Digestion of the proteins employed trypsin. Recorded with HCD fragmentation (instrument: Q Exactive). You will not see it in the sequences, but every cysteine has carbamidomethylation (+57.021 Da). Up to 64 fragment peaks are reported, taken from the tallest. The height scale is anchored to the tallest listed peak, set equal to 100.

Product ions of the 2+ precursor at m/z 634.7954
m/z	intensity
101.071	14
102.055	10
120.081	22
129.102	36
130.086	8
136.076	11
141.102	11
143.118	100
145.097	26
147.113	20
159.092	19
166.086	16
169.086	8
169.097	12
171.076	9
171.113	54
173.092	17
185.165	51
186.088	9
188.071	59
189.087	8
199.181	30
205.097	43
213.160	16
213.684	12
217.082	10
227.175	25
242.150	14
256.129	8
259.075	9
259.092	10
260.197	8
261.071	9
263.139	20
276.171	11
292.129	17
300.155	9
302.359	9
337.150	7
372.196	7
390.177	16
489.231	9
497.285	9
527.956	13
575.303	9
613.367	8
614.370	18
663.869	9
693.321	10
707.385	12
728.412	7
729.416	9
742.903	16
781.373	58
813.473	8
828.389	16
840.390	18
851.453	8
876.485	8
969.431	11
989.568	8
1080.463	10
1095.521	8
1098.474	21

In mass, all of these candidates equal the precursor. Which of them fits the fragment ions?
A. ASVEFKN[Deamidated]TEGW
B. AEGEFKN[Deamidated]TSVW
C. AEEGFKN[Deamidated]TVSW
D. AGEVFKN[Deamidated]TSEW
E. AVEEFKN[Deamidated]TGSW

E (AVEEFKN[Deamidated]TGSW).

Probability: 95%
Fragment matches: 102.055 (imm(E)), 120.081 (imm(F)), 143.118 (a2), 159.092 (imm(W)), 171.113 (b2), 205.097 (y1), 292.129 (y2), 300.155 (b3), 489.231 (b9(2+)), 693.321 (y6), 840.390 (y7), 969.431 (y8), 1080.463 (y9-H2O), 1098.474 (y9)